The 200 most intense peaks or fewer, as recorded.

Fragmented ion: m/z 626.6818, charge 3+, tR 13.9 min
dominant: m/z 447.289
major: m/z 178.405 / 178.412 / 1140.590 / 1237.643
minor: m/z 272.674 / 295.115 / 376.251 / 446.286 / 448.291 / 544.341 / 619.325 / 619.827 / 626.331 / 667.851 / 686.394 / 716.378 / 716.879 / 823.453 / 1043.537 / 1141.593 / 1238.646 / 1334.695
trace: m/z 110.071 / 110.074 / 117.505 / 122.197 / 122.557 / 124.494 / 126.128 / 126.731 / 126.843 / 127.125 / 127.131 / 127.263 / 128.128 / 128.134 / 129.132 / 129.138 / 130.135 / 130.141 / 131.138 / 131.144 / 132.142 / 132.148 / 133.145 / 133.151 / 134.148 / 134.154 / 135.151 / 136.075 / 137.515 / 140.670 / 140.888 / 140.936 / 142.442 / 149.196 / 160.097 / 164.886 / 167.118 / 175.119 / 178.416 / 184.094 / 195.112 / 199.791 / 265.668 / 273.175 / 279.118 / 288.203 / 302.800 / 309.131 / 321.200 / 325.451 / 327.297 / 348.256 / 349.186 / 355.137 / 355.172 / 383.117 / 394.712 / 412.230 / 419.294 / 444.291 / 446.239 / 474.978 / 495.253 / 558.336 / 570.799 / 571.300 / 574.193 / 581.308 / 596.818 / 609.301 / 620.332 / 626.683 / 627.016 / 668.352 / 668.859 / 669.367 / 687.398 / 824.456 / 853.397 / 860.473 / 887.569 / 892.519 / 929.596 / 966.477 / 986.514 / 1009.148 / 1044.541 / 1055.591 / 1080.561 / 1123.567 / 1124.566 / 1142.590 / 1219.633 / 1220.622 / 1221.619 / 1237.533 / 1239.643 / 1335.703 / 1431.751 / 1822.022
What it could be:
1. [TMTpro]-AAPPPPGYHQNGVIR	0.99
PTMs: a TMTpro tag on the N-terminus | Molecular formula: C79[13C]7H133N23[15N]2O22 | Theoretical neutral mass: 1877.0233 Da | From protein: Unconventional myosin-Ie (MYO1E, Q12965) | Measured neutral mass: 1877.024 Da
Annotated peaks: 110.071 imm. H, 126.128 tag reporter, 127.125 tag reporter, 127.131 tag reporter, 128.128 tag reporter, 128.134 tag reporter, 129.132 tag reporter, 129.138 tag reporter, 130.135 tag reporter, 130.141 tag reporter, 131.138 tag reporter, 131.144 tag reporter, 132.142 tag reporter, 132.148 tag reporter, 133.145 tag reporter, 133.151 tag reporter, 134.148 tag reporter, 134.154 tag reporter, 135.151 tag reporter, 136.075 imm. Y, 167.118 internal-PP-CO, 175.119 y1, 195.112 internal-PP, 288.203 y2, 348.256 a1, 349.186 internal-PPPG, 376.251 b1, 412.230 y7 2+, 419.294 a2, 444.291 y4, 446.239 internal-PPPPG, 447.289 b2, 448.291 b2 isotope, 544.341 b3, 558.336 y5, 570.799 y10 2+, 571.300 y10 2+ isotope, 609.301 internal-PPPPGY, 619.325 y11 2+, 619.827 y11 2+ isotope, 620.332 y11 2+ 2nd isotope, 626.683 p 3+, 627.016 p 3+ isotope, 667.851 y12 2+, 668.352 y12 2+ isotope, 668.859 y12 2+ 2nd isotope, 669.367 y6-NH3, 686.394 y6, 687.398 y6 isotope, 716.378 y13 2+, 716.879 y13 2+ isotope, 823.453 y7, 824.456 y7 isotope, 892.519 b7, 986.514 y8, 1043.537 y9, 1044.541 y9 isotope, 1055.591 b8, 1123.567 y10-NH3, 1124.566 y10-NH3 isotope, 1140.590 y10, 1141.593 y10 isotope, 1142.590 y10 2nd isotope, 1220.622 y11-NH3, 1221.619 y11-NH3 isotope, 1237.643 y11, 1238.646 y11 isotope, 1239.643 y11 2nd isotope, 1334.695 y12, 1335.703 y12 isotope, 1431.751 y13

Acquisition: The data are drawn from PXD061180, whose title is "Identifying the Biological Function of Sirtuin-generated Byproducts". Sample origin: Homo sapiens. Sample conditions: strain: HCT116; material: cell lysate; extract: soluble fraction after 48-58 °C heat gradient; multiplexed treatments: water control, O-acetyl-ADP-ribose, ADP-ribose, nicotinamide, NAD, AMP (1 mM each). Proteins were digested with trypsin. Acquisition: HCD on Orbitrap Fusion Lumos.